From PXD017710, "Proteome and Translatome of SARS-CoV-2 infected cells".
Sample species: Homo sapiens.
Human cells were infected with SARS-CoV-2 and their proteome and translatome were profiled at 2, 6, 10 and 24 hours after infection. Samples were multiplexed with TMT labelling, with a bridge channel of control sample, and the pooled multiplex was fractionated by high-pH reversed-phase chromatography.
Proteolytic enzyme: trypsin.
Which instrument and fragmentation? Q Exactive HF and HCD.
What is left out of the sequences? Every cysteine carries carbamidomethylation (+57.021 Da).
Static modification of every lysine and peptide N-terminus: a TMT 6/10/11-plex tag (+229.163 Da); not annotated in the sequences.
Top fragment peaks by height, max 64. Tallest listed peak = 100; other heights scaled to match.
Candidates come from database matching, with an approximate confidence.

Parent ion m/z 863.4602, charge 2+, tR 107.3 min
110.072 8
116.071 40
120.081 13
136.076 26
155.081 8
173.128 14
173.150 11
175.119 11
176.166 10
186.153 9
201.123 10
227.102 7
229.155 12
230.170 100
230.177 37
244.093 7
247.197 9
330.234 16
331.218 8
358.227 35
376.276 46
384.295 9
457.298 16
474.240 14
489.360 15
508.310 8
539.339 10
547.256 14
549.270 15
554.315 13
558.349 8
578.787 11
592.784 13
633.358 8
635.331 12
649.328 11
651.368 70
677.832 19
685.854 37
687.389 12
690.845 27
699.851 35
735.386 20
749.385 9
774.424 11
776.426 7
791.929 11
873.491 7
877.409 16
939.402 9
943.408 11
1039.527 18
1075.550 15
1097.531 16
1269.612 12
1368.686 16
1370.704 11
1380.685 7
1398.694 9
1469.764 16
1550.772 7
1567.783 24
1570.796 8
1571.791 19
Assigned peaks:
116.071	y1 +P
229.155	y2 +L
1039.527	y10
1269.612	y12 +TE
1368.686	y13 +V
358.227	b1 +Q
457.298	b2 +V
558.349	b3 +T
687.389	b4 +E
774.424	b5 +S
873.491	b6 +V
1097.531	b8 +SD(+21.98)
1398.694	b11 +SIT
1380.685	b11-18
330.234	a1
1370.704	a11
230.170	cleaved tag
Top hit: QVTESVSDSITVLP, carrying a sodium ion in place of a proton (+21.982 Da) at an undetermined site
Certainty: 90%
From protein: Protein CutA (CUTA, O60888); Observed mass: 1724.906 Da